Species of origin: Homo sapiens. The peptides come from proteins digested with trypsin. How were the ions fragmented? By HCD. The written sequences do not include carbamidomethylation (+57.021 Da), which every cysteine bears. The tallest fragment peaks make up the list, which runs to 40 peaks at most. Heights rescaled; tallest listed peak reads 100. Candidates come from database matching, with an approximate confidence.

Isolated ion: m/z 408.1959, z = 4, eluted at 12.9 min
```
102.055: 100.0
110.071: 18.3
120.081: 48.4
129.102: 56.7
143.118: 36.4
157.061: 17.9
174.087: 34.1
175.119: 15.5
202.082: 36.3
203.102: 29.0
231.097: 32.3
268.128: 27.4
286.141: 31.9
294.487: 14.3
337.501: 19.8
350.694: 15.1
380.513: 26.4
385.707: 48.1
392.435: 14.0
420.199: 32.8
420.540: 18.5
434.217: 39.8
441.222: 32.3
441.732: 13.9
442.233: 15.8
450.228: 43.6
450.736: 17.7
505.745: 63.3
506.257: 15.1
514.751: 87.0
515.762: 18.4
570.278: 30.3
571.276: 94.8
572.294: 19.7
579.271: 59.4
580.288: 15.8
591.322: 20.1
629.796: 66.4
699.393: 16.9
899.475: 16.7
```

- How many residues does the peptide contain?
  14 residues in total.

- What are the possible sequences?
  NSGLTEEEAKHCVR
Confidence: 99%

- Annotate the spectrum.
  102.06	imm(E)
110.07	imm(H)
174.09	a2+
175.12	y1+
202.08	b2+
203.10	internal TE-CO
231.10	internal TE
286.14	y4++
385.71	y6++
420.20	y10+++
434.22	y3+
441.22	y7-H2O++
450.23	y7++
505.75	y8-H2O++
514.75	y8++
571.28	y4+
579.27	y9++
629.80	y10++

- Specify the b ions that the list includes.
  b2.

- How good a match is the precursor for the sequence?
  The calculated m/z comes out at 408.1967, for an error of -1.9 ppm.

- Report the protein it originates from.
  Complement component C6 (C6, P13671), residues 388 to 401.

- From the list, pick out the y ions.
  y1, y3, y4, y6, y7, y8, y9 and y10.